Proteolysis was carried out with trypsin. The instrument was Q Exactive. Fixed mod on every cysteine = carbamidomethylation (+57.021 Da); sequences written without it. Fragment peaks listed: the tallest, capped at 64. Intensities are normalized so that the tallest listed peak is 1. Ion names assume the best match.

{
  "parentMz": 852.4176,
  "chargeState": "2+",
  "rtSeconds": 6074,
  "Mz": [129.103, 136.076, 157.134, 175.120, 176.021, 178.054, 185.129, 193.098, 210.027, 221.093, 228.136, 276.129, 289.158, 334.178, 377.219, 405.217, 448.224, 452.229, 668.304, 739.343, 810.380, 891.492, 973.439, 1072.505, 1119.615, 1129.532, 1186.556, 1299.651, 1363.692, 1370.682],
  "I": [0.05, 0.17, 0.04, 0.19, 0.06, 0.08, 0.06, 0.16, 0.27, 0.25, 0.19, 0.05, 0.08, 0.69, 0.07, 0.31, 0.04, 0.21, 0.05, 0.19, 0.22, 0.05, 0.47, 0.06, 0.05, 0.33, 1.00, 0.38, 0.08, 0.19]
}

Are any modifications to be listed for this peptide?
Modifications to report: none.

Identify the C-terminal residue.
It is arginine (R).

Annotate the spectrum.
136.076 immonium Y | 157.134 internal LA-CO | 175.120 y1 | 185.129 internal LA | 193.098 a2 | 221.093 b2 | 228.136 internal LGG | 334.178 b3 | 377.219 a4 | 405.217 b4 | 452.229 y3 | 668.304 y5 | 739.343 y6 | 810.380 y7 | 973.439 y8 | 1072.505 y9 | 1129.532 y10 | 1186.556 y11 | 1299.651 y12 | 1370.682 y13

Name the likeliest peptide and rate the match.
GYLALGGVYAATDNYR [0.90]

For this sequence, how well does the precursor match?
By calculation the m/z is 852.4230, which means an error of -6.4 ppm.

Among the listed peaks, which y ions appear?
y1, y3, y5, y6, y7, y8, y9, y10, y11, y12 and y13.

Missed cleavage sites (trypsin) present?
None were missed.

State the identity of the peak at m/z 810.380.
At m/z 810.380: y7, corresponding to the last 7 residues (AATDNYR), charge 1+.